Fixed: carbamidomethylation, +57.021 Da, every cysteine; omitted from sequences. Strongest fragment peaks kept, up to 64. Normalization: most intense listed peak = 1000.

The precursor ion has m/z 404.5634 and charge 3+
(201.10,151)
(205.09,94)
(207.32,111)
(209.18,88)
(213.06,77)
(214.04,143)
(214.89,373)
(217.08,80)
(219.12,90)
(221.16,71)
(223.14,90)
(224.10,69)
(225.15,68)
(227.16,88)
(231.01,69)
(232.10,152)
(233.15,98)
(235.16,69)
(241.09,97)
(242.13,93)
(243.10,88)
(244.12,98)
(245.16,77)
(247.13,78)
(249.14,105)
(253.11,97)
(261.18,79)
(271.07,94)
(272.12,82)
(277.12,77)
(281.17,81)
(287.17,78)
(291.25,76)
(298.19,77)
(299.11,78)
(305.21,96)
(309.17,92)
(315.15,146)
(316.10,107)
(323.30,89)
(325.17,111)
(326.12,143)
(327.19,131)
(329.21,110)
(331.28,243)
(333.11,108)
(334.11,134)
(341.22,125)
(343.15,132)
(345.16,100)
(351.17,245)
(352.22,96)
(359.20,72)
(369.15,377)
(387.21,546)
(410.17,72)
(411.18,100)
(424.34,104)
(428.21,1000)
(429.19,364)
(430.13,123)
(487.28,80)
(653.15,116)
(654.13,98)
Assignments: b4^2+ (214.89), b3 (341.22), y3 (343.15), b4-H2O (410.17), b4 (428.21), b4 13C (429.19), y5 (487.28)
Best hit: [Gln->pyro-Glu]-QKTSLLASGAPR
Probability: 0.80

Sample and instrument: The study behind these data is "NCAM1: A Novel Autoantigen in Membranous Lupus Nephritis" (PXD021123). This one is from Homo sapiens. Protein cleavage by trypsin. The measurements were made on Orbitrap Fusion Lumos. The fragment scans are low resolution (about ±0.5 m/z).